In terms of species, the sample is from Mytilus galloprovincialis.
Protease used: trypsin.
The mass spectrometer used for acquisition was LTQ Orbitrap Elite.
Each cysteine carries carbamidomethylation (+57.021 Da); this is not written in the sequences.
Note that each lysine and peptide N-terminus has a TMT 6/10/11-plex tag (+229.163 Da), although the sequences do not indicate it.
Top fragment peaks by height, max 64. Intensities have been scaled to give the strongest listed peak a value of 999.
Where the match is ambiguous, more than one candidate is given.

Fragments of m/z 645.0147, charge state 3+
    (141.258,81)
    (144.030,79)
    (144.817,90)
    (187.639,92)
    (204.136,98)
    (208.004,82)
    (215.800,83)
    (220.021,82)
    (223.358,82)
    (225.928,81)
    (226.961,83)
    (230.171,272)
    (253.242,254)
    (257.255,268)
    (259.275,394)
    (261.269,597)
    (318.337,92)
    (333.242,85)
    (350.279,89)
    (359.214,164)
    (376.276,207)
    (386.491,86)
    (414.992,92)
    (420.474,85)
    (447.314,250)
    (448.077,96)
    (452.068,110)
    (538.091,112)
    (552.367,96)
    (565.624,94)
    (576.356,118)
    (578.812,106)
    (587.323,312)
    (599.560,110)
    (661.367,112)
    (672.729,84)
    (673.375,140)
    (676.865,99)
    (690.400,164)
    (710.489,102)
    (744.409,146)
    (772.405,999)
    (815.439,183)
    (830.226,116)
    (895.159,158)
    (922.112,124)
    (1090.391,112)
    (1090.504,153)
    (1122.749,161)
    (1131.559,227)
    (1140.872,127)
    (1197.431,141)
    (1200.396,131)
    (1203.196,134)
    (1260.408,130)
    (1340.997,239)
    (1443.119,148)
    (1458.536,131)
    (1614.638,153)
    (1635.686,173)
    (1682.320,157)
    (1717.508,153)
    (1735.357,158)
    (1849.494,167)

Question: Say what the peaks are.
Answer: 772.41 [b5], 587.32 [b3], 230.17 [cleaved tag], 447.31 [y2], 376.28 [y1], 690.40 [y4], 359.21 [b1], 744.41 [y5-NH3], 673.38 [y4-NH3], 576.36 [y3]

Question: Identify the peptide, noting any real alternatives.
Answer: ELDGQITDAANEAK [99%]

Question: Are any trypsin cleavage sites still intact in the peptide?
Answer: No missed sites.